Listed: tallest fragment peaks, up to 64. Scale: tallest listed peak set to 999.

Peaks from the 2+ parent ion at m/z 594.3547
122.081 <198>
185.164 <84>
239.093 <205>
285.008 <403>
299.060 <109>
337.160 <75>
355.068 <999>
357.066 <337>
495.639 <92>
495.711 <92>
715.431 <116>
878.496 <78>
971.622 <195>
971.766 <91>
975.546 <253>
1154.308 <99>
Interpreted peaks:
ion	m/z
a2	185.164
y6	715.431
y7	878.496
y8	975.546
Proposed sequence: LVPYNLDIIK
Confidence: 0.90
Calculated mass: 1186.6962 Da
Mass error: -1.1 ppm
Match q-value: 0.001
Protein match: Intraflagellar transport protein 88 (SS50377_13051, V6LRK5)
Residues: 655-664
Taxon: Spironucleus salmonicida
Observed mass: 1186.695 Da
Order not fixed by the main ion series: L1-V2, N5-K10

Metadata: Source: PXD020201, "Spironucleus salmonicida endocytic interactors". Biological source: Spironucleus salmonicida. Conditions of this sample: extract: native anti-HA co-immunoprecipitation eluate. Proteins were proteolysed with trypsin. The experiment used Orbitrap Fusion Lumos as its mass spectrometer.